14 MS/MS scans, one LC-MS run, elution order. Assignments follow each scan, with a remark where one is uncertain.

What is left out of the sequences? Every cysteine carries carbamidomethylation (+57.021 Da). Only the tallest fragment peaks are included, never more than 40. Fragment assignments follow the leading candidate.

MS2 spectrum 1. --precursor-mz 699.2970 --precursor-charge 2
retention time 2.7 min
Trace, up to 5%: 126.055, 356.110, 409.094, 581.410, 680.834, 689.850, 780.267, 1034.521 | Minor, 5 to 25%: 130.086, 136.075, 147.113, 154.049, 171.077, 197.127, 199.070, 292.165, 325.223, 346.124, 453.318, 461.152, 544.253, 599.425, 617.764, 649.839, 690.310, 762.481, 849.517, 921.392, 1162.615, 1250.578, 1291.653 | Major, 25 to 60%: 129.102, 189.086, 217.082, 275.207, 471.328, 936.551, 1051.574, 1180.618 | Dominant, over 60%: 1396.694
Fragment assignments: -
Possible identities: unidentified
Observed mass: 1396.579 Da
Seems to contain ions of: SEEDSSYKPVKK (2+, m/z 698.85): y1 147.113, b2 217.082, y2 275.207, b3 346.124, b4 461.152, y4 471.328, y5 599.425, y7 849.517, y8 936.551, y9 1051.574, y10 1180.618

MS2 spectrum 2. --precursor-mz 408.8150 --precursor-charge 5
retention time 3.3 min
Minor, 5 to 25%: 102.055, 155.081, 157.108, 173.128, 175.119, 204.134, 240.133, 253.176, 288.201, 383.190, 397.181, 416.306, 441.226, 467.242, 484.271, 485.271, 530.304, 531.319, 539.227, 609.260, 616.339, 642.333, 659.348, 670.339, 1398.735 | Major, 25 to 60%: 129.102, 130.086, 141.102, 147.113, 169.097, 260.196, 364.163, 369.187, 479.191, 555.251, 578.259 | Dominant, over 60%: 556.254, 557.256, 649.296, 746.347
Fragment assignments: -
Possible identities: unknown
Observed mass: 2039.039 Da
Seems to contain ions of: APAVDCGK (2+, m/z 409.20): y1 147.113, b2 169.097, y2 204.134, b3 240.133, y3 364.163, y4 479.191, y5 578.259, y6 649.296, y7 746.347

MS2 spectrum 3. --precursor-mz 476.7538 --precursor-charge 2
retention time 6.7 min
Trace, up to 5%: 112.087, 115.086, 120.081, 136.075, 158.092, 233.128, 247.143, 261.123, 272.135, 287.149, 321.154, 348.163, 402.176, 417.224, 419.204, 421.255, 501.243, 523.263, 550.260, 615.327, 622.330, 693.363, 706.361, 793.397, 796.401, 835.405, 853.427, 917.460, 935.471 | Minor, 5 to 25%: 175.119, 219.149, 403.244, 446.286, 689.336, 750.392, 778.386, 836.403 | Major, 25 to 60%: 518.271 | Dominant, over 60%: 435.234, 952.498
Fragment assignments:
175.119 y1
435.234 y3
550.260 y4
706.361 y5
247.143 b2
403.244 b3
518.271 b4
778.386 b6
158.092 y1-NH3
417.224 y3-H2O
689.336 y5-NH3
501.243 b4-NH3
219.149 a2
750.392 a6
952.498 p
261.123 int M(ox)I
272.135 int RD
112.087 immonium R-NH3
120.081 immonium F
Possible identities:
  FVRDM(ox)IR, 0.55
Observed mass: 951.493 Da

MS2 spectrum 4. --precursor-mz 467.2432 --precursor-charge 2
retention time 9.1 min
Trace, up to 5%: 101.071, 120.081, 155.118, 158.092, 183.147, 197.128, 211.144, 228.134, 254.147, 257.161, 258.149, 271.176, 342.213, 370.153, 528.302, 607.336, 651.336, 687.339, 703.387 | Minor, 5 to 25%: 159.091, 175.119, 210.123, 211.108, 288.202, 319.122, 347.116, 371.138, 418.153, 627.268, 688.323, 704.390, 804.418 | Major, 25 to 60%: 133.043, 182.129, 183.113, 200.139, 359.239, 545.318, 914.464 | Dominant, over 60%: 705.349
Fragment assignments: -
Possible identities: no peptide assigned
Observed mass: 932.472 Da

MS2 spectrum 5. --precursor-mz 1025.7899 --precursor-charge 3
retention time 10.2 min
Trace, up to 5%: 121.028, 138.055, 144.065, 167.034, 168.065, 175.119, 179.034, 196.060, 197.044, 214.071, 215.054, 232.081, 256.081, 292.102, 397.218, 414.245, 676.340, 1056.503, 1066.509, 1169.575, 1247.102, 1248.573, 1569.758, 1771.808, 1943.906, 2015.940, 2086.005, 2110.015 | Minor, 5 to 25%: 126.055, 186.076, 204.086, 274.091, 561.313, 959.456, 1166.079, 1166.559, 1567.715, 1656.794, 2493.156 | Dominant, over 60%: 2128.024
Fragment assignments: -
Possible identities: unknown
Observed mass: 3074.348 Da

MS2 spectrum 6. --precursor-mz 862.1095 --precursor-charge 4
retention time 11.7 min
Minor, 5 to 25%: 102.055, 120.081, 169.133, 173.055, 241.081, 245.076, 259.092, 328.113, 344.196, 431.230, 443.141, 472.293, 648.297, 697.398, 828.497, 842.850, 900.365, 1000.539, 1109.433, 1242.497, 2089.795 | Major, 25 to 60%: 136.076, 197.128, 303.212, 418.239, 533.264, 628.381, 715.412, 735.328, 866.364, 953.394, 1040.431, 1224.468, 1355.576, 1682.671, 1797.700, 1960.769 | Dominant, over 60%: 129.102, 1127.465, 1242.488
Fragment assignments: -
Possible identities: unidentified
Observed mass: 3444.409 Da

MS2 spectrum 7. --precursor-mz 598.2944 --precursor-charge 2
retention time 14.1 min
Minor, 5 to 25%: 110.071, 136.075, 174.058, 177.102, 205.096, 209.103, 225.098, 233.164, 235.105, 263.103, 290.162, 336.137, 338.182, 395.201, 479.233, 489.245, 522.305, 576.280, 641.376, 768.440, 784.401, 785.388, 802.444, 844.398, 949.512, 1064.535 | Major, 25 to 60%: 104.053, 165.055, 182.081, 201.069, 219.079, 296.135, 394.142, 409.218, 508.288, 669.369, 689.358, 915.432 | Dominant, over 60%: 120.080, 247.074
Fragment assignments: -
Possible identities: unidentified
Observed mass: 1194.574 Da

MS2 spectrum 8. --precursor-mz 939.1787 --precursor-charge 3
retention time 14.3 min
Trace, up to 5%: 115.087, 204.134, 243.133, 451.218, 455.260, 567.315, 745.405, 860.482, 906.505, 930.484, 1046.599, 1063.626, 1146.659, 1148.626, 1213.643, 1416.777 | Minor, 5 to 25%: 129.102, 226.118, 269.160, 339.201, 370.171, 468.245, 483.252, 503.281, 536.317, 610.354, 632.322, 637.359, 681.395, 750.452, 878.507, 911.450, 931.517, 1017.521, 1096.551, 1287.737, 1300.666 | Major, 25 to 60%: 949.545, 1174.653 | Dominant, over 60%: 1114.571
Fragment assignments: -
Possible identities: none found
Observed mass: 2814.514 Da

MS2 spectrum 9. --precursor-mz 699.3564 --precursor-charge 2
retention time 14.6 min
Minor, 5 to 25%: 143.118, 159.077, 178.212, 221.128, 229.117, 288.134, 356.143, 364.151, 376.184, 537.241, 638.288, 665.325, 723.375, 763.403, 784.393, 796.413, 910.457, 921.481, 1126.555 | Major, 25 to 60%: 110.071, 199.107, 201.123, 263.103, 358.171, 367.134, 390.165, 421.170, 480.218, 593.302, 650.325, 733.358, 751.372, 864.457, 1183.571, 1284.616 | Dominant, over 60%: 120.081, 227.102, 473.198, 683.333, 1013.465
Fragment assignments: -
Possible identities: unassigned
Observed mass: 1396.698 Da

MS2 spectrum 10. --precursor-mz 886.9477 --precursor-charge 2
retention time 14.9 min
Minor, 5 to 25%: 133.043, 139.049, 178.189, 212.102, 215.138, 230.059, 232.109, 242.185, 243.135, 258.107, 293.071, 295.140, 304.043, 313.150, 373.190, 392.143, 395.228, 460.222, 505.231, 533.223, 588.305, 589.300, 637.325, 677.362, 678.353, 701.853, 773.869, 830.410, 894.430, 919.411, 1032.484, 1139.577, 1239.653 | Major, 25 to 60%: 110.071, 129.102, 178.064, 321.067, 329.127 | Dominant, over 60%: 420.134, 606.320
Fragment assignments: -
Possible identities: no confident match
Observed mass: 1771.881 Da

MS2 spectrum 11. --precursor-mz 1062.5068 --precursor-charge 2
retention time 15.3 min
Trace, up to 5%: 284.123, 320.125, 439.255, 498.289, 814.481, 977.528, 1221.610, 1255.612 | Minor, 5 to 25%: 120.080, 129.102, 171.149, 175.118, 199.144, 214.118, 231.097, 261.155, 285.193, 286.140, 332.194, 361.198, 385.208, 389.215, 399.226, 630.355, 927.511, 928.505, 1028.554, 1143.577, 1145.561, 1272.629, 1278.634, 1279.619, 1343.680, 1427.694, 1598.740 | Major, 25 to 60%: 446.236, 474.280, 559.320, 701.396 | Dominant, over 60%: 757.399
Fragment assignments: -
Possible identities: no reliable match
Observed mass: 2122.999 Da
Seems to contain ions of: VVADLSCVGDEYIAALGGAGGK (2+, m/z 1061.53): b2 199.144, y3 261.155, y4 332.194, b4 385.208, y5 389.215, y6 446.236, b5 498.289, y7 559.320, y8 630.355, y9 701.396, y10 814.481, y13 1221.610, y14 1278.634

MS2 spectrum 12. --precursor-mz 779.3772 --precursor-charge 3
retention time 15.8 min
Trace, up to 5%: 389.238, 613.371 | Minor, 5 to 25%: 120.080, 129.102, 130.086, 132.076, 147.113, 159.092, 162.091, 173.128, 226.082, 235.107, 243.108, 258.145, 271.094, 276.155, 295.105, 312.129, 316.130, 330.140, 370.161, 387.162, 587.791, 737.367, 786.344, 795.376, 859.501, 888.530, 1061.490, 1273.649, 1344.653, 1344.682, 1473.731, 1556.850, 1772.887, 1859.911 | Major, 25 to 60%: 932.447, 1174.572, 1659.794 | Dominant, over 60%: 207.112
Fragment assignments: -
Possible identities: none found
Observed mass: 2335.110 Da

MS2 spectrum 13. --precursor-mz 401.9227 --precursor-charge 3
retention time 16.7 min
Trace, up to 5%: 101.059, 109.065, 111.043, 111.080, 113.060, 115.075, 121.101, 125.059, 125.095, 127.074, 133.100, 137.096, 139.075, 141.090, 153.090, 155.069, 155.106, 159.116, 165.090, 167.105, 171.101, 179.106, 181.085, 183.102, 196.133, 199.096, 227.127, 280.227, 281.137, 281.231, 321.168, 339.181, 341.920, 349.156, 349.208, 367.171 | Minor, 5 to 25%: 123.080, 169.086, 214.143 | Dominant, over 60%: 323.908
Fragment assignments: -
Possible identities: none found
Observed mass: 1202.746 Da

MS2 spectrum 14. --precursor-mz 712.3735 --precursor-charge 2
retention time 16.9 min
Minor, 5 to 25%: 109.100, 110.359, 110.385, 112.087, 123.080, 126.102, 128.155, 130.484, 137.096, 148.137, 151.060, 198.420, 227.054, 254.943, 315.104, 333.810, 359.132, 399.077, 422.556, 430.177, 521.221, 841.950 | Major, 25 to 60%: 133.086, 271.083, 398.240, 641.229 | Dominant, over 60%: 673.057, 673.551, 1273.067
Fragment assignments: -
Possible identities: unassigned
Observed mass: 1422.732 Da

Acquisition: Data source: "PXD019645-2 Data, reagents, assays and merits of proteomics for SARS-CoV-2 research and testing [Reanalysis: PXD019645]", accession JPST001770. Protease used: trypsin. What were the spectra measured on? Orbitrap Fusion Lumos.